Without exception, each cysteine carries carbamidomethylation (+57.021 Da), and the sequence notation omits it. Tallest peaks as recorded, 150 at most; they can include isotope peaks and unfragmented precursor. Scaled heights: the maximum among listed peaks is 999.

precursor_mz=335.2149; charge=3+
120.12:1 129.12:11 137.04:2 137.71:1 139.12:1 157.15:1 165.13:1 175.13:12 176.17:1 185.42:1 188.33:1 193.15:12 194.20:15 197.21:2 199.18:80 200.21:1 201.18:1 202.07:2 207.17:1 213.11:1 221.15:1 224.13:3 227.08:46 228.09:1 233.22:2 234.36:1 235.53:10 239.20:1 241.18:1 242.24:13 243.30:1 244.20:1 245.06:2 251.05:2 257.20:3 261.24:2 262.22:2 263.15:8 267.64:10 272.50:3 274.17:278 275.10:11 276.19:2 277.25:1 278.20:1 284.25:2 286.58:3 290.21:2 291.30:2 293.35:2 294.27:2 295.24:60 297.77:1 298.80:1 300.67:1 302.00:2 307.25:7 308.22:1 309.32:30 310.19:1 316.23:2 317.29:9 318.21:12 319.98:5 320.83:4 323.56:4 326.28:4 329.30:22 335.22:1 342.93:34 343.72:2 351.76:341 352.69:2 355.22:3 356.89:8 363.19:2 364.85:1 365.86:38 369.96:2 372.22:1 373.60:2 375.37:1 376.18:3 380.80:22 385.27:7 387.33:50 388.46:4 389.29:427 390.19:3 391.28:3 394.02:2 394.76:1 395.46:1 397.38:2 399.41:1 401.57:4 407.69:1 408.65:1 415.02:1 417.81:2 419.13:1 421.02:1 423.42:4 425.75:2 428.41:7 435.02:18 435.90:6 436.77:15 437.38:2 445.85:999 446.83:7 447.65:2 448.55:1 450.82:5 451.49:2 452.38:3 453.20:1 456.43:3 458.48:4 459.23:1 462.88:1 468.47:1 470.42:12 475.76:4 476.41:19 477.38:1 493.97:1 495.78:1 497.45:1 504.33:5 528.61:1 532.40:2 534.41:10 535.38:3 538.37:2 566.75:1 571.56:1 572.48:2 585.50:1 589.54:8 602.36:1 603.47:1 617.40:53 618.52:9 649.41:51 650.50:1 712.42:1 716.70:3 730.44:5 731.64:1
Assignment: ILKDFIVR, probability 99%
Chemical formula: C48H82N12O11; Share of listed intensity explained: 68%; Backbone bonds with an ion: 5 of 7; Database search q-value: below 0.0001; Protein: Isoleucine--tRNA ligase (ileS, A6QG93); Protein positions: 72-79; Stretches of unproven order: D4-F5, V7-R8
Peak identities: 274.17 y2; 387.33 y3; 649.41 y5; 389.29 y6++; 445.85 y7++; 617.40 b5; 309.32 b5++; 365.86 b6++; 199.18 a2; 329.30 parent-H2O+++; 388.46 y3 iso1; 618.52 b5 iso1; 650.50 y5 iso1

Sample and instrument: Sample from Staphylococcus aureus subsp. aureus str. Newman. Protease used: trypsin. MS2 fragmentation method: CID. Fragments were measured at unit resolution, so match them within 0.5 m/z.